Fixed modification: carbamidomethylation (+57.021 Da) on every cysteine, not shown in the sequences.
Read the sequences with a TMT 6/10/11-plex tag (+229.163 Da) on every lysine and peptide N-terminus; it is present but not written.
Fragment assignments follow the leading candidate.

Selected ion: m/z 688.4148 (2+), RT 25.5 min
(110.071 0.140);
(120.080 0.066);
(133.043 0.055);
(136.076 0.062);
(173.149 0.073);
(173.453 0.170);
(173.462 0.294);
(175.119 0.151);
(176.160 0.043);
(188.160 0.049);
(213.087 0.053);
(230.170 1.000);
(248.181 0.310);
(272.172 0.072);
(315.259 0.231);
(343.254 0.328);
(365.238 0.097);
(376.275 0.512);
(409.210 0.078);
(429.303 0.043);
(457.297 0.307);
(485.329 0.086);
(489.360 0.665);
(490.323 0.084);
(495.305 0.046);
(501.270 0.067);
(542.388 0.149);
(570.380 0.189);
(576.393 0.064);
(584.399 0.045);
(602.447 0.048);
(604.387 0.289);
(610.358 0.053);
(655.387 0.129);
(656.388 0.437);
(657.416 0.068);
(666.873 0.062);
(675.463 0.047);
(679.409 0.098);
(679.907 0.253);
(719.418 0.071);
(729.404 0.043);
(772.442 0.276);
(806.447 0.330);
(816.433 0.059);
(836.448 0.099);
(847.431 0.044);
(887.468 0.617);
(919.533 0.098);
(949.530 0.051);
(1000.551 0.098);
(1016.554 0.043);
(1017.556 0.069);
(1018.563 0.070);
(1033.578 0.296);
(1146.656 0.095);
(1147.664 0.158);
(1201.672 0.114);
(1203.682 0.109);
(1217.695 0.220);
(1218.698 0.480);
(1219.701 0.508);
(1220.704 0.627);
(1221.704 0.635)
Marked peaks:
376.28 y1
489.36 y2
604.39 y3
719.42 y4
806.45 y5
919.53 y6
1033.58 y7
343.25 b1
457.30 b2
570.38 b3
657.42 b4
772.44 b5
887.47 b6
1000.55 b7
1016.55 y7-NH3
315.26 a1
429.30 a2
542.39 a3
679.41 p-H2O²⁺
679.91 p-NH3²⁺
230.17 whole tag
Proposed sequence: LNISDDLK, 0.99
Modifications: only the fixed ones
Formula: C55[13C]8H108N12[15N]2O19
Error: +1.9 ppm
Intensity explained: 49%
Bonds covered: 7 of 7
Protein match: Uncharacterized protein C10orf67, mitochondrial (C10orf67, Q8IYJ2)
Residues: 71-78
Organism: Homo sapiens
Order not shown by the fragments: none

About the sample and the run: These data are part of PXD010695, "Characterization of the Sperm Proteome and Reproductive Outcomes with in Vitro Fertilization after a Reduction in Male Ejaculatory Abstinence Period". Sample organism: Homo sapiens. Cleavage enzyme: trypsin. These are HCD spectra acquired on Orbitrap Fusion.